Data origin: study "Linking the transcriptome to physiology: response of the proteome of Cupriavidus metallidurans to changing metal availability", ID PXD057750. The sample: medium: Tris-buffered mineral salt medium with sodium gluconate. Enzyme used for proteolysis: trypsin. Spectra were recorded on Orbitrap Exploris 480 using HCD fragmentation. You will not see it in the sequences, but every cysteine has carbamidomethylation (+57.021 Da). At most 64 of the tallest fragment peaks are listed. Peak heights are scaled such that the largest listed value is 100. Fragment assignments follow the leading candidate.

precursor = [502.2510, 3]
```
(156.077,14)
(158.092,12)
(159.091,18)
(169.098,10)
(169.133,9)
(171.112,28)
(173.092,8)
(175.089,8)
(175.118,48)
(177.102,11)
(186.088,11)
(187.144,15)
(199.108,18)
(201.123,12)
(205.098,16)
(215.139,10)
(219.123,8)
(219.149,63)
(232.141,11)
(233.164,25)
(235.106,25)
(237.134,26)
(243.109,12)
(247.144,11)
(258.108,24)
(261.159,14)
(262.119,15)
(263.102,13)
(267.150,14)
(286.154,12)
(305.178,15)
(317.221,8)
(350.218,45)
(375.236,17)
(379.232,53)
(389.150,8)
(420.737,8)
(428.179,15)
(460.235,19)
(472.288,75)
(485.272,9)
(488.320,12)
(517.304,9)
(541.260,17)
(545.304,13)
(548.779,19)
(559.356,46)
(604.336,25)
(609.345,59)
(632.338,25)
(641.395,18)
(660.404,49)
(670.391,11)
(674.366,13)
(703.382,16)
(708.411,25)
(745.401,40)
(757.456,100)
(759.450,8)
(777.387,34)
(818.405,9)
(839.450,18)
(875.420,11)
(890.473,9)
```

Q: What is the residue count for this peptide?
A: A total of 14 residues.

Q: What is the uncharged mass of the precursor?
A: (m/z − 1.00728) × 3 = 1503.731 Da.

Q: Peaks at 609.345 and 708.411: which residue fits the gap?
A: Spacing 99.066 -> valine (V), residue mass 99.068.

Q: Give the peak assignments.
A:
175.118	y1
375.236	y3
472.288	y4
609.345	y5
305.178	y5(2+)
708.411	y6
839.450	y7
548.779	y10(2+)
262.119	b3
158.092	y1-17
258.108	int GAE
389.150	int GAEM

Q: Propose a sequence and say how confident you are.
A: GGFFGAEMVHPTVR (almost certain, 99%)

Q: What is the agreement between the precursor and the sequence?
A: The expected m/z is 502.2504, making the error +1.3 ppm.